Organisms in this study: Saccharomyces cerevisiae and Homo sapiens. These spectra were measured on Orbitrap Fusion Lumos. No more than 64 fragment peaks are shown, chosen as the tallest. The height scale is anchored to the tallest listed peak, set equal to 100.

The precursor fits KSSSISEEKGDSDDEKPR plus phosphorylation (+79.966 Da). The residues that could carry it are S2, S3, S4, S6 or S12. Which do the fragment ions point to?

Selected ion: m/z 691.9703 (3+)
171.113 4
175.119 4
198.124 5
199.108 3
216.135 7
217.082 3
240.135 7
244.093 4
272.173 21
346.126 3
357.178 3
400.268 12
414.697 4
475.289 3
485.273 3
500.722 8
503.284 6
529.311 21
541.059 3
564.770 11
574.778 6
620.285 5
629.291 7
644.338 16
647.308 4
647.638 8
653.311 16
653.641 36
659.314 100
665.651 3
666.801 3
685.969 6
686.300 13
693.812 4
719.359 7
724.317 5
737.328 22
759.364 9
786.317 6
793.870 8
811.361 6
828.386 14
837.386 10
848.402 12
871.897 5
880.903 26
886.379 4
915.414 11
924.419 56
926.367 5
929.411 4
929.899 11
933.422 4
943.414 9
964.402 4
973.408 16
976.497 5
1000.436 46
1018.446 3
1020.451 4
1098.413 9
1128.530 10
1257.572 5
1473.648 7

Position of the modification: S12. Written out: KSSSISEEKGDS[Phospho]DDEKPR. The ions b7 at 719.359, b8 at 848.402 and y9 at 1098.413 fit S12 and not S6. Checked against b7 at 719.359, b8 at 848.402 and y9 at 1098.413: S12 fits, no fit for S4. S12, not S3, is consistent with b7 at 719.359, b8 at 848.402 and y9 at 1098.413.

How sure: secure
Explained peaks: 175.12: y1; 272.17: y2; 400.27: y3; 529.31: y4; 644.34: y5; 759.36: y6; 926.37: y7; 1098.41: y9; 786.32: y13^2; 886.38: y15^2; 929.90: y16^2; 973.41: y17^2; 216.14: b2; 503.28: b5; 719.36: b7; 848.40: b8; 976.50: b9; 574.78: b11^2; 828.39: y7-H3PO4; 414.70: y7-H3PO4^2; 943.41: y8-H3PO4; 1000.44: y9-H3PO4; 500.72: y9-H3PO4^2; 1128.53: y10-H3PO4; 564.77: y10-H3PO4^2; 1257.57: y11-H3PO4; 629.29: y11-H3PO4^2; 693.81: y12-H3PO4^2; 1473.65: y13-H3PO4; 737.33: y13-H3PO4^2; 793.87: y14-H3PO4^2; 837.39: y15-H3PO4^2; 880.90: y16-H3PO4^2; 924.42: y17-H3PO4^2; 964.40: y17-H2O^2; 198.12: b2-H2O; 199.11: b2-NH3; 485.27: b5-H2O; 666.80: b13-H3PO4^2; 724.32: b14-H3PO4^2; 475.29: a5; 659.31: parent-H3PO4^3; 685.97: parent-H2O^3; 686.30: parent-NH3^3; 217.08: internal SE; 346.13: internal SEE